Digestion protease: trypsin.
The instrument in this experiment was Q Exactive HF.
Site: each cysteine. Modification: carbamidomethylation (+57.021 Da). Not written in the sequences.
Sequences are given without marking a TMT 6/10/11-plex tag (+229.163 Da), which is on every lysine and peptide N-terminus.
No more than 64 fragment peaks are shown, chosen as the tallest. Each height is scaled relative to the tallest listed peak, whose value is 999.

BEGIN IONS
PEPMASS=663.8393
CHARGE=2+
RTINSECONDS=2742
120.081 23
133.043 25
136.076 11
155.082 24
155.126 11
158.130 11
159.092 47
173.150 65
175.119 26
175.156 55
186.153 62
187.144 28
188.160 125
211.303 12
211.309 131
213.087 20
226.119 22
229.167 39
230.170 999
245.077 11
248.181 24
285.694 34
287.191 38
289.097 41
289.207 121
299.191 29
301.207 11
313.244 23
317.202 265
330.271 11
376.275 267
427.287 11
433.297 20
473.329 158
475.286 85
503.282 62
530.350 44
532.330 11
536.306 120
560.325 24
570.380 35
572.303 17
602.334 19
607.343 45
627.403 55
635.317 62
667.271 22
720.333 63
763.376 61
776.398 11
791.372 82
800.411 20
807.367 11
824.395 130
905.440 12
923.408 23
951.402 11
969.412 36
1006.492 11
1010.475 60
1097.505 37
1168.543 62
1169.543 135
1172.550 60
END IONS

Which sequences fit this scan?
SWCGACK
Estimated confidence: 0.99

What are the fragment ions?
{"133.04": "immonium C(cam)", "159.09": "immonium W", "230.17": "intact tag", "289.10": "internal CGA", "289.21": "a(1)", "317.20": "b(1)", "376.28": "y(1)", "475.29": "a(2)", "503.28": "b(2)", "536.31": "y(2)", "607.34": "y(3)", "635.32": "a(3)", "720.33": "b(4)", "763.38": "a(5)", "791.37": "b(5)", "807.37": "y(5)-NH3", "824.40": "y(5)", "923.41": "a(6)", "951.40": "b(6)", "1010.48": "y(6)"}

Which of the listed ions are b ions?
b1, b2, b4, b5 and b6.

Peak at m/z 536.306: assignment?
m/z 536.306 = y(2); the last 2 residues (CK), charge 1+.

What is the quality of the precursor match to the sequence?
The theoretical value, m/z 663.8386, yields a relative error of +1.1 ppm.

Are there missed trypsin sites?
Count: 0.